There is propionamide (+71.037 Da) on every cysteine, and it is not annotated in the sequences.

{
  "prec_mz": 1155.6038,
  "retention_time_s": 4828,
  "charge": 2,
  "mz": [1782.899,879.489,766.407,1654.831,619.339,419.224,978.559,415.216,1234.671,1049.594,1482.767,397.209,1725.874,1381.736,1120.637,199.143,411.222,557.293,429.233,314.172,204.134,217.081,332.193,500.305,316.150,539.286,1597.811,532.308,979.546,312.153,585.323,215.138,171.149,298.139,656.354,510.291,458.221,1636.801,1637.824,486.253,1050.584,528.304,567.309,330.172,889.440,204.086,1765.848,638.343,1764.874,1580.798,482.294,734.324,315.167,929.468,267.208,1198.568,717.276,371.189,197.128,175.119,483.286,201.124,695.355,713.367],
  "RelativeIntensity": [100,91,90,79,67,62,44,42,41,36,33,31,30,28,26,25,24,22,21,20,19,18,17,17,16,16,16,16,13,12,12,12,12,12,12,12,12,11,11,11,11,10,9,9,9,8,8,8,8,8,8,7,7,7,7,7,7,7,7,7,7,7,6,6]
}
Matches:
1. VVDTLGAGDTFNAAVIFSLSQGK | 99%
Matched intensity: 81%
Bond coverage: 19 of 22
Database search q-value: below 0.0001
Species: Bos taurus
Precursor neutral mass: 2309.193 Da
What each peak is:
ion	m/z
a2	171.149
int TL-H2O	197.128
b2	199.143
int SL	201.124
y2	204.134
int TL	215.138
int DT	217.081
int VDT-H2O	298.139
b3	314.172
y3-NH3	315.167
int VDT	316.150
y3	332.193
b4-H2O	397.209
b4	415.216
y4	419.224
int VDTL	429.233
a5	500.305
b5-H2O	510.291
b5	528.304
y5	532.308
b6-H2O	567.309
b6	585.323
y6	619.339
b7-H2O	638.343
b7	656.354
y7	766.407
y8	879.489
b10	929.468
y9	978.559
y10	1049.594
y11	1120.637
y12	1234.671
y13	1381.736
y15-NH3	1580.798
y15	1597.811
y16-NH3	1637.824
y16	1654.831
y17	1725.874
y18-H2O	1764.874
y18-NH3	1765.848
y18	1782.899

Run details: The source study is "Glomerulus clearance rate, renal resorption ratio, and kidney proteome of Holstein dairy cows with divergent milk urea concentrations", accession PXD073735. Derived from Bos taurus. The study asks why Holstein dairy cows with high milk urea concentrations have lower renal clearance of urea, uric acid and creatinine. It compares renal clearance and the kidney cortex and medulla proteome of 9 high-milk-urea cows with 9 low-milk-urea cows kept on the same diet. Conditions of this sample: strain: German Holstein; material: kidney cortex and medulla; medium: total mixed ration, 15% crude protein. Digestion protease: trypsin. The measurements were made on Q Exactive HF.